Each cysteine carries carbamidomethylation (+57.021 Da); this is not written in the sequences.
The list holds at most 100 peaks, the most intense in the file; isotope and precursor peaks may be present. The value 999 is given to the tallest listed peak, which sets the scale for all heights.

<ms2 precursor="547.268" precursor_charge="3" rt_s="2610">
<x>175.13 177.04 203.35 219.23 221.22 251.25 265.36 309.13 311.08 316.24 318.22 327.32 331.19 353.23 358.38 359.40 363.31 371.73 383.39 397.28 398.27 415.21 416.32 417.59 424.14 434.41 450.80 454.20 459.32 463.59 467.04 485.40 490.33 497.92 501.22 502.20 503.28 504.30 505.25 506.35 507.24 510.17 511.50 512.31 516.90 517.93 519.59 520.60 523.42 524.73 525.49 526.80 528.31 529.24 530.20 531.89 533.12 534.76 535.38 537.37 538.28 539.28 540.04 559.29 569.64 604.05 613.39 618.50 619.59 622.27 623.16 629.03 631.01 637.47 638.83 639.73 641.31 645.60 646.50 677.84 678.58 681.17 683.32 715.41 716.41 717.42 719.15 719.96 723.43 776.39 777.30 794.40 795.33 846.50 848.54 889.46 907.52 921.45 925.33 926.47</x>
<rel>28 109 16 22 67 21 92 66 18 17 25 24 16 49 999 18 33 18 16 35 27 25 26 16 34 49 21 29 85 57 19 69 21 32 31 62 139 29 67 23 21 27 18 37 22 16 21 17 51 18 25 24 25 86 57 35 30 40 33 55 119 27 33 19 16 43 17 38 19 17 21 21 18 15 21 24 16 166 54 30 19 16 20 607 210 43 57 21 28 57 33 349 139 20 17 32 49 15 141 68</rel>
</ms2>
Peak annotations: y3 +SEK = 363.31; y5 +AA = 505.25; y7 +PI = 715.41; y7(2+) = 358.38; y8 +M = 846.50; y9(2+) +A = 459.32; b6 = 723.43; b7 +A = 794.40; b8 +M = 925.33; a2 = 175.13; y5+i = 506.35; y7+i = 716.41; b7+i = 795.33; b8+i = 926.47
First choice: TTEYIDAMPIAASEK - confident, 99%
Chemical formula: C71H114N16O26S
Monoisotopic mass: 1638.7811 Da
Species: Escherichia coli
Precursor neutral mass: 1638.782 Da
Residues whose order the peaks leave open: T1-D6, P9-I10, S13-K15

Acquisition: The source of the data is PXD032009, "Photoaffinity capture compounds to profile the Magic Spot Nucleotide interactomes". Organisms in this study: Escherichia coli and Salmonella enterica subsp. enterica serovar Typhimurium. The peptides come from proteins digested with trypsin. Expect fragment mass errors of up to 0.5 m/z.